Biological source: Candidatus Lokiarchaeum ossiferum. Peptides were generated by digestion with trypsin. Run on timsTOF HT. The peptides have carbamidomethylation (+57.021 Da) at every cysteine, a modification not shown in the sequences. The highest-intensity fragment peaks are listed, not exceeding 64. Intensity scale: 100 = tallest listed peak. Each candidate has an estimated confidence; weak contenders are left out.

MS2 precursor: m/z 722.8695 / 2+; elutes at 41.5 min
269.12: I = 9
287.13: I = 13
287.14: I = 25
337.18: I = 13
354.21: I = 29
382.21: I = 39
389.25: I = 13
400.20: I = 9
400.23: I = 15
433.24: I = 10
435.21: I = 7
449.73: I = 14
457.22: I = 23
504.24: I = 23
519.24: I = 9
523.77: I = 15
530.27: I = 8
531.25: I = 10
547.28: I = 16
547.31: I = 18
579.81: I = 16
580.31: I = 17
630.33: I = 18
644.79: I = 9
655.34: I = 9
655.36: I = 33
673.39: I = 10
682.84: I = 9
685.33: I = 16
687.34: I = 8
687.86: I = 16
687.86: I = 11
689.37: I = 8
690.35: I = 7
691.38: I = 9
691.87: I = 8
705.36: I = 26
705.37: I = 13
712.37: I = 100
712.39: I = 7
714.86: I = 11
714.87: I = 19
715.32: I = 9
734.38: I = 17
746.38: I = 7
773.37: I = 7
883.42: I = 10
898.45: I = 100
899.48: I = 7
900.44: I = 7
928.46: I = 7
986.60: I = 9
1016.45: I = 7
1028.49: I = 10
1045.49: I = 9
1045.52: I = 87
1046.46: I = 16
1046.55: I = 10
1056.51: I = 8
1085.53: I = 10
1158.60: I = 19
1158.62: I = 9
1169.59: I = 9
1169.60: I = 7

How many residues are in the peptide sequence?
12 residues.

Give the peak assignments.
y3 at 389.25, y5 at 655.36, y6 at 712.37, y7 at 898.45, y7(2+) at 449.73, y8 at 1045.52, y9 at 1158.60, y9(2+) at 579.81, y10(2+) at 630.33, b3 at 287.14, b4 at 400.23, b5 at 547.28, b10 at 1169.59, y8-NH3 at 1028.49, b3-H2O at 269.12, b4-H2O at 382.21, b7-NH3 at 773.37, y9(2+)+i at 580.31

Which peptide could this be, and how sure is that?
ANTIFWGHELTR
Est. probability: 0.99
Next best: -